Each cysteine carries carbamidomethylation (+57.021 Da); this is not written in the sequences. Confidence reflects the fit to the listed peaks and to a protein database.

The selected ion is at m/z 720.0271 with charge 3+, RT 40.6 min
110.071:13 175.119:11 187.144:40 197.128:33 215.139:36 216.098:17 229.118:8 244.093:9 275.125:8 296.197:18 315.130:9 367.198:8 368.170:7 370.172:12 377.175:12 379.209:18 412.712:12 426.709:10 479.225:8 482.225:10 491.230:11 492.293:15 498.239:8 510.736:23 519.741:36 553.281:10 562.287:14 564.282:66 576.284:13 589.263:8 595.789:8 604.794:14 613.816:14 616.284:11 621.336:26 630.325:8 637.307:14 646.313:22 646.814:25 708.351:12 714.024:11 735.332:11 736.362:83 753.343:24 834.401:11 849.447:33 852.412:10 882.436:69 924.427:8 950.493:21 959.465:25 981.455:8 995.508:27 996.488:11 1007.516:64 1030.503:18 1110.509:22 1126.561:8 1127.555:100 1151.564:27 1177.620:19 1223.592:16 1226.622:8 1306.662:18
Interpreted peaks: y1 (175.12), y3 (379.21), y4 (492.29), y5 (621.34), y6 (736.36), y7 (849.45), y8 (950.49), y9 (1007.52), y11 (1177.62), y12 (1306.66), b4 (479.23), b5 (616.28), b6 (753.34), b6^2 (377.18), b7 (852.41), b7^2 (426.71), b8 (981.46), b8^2 (491.23), b9^2 (519.74), b10 (1151.56), b10^2 (576.28), b11^2 (604.79), b6-H2O (735.33), b6-H2O^2 (368.17), b7-H2O (834.40), b8-H2O^2 (482.23), b9-H2O^2 (510.74), b11-H2O^2 (595.79), b12-H2O^2 (646.31), precursor-H2O^3 (714.02), internal-TI-CO (187.14), internal-TI-H2O (197.13), internal-TI (215.14), internal-VE (229.12), internal-HH (275.13), Imm-H (110.07), b12-H2O^2 13C (646.81)
Proposed peptides:
1. [+42.0106]-EGIHHHVEGLGTIDEIFGR [0.75]

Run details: The origin of the sample is Prevotella intermedia ATCC 25611 = DSM 20706. Conditions of this sample: strain: ATCC 25611. The digest was prepared with trypsin. Setup: Orbitrap Fusion Lumos, HCD.